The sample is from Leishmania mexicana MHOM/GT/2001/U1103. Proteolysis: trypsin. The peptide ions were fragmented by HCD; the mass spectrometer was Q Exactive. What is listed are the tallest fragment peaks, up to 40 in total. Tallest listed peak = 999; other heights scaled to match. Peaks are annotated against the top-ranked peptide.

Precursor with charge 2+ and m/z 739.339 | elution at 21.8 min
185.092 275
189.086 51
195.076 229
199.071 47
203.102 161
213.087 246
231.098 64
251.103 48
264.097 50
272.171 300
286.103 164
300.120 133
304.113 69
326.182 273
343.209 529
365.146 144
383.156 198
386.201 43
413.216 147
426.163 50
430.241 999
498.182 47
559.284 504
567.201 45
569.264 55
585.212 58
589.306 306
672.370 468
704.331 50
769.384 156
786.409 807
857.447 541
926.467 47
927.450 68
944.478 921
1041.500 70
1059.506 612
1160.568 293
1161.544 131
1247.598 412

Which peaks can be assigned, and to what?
{"y3": 343.21, "y4": 430.24, "y5": 559.28, "y6": 672.37, "y7": 786.41, "y8": 857.45, "y9": 944.48, "y10": 1059.51, "y12": 1247.60, "b2": 231.10, "y3-17": 326.18, "y4-17": 413.22, "y7-17": 769.38, "y9-18": 926.47, "y9-17": 927.45, "y10-18": 1041.50, "b2-18": 213.09, "b3-18": 300.12, "a2": 203.10, "internal SP": 185.09, "internal TS": 189.09, "internal STD-18": 286.10, "internal STD": 304.11, "internal SANL": 386.20}

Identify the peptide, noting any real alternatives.
1) ETSTDSANLESPAR (confidence 99%)

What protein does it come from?
Uncharacterized protein (LMXM_32_1170, E9B3V1), residues 338 to 351.

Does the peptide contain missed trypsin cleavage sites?
Missed cleavages: none.

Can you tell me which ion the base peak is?
The peak at m/z 430.241 is assigned to y4, which represents the last 4 residues (SPAR), charge 1+.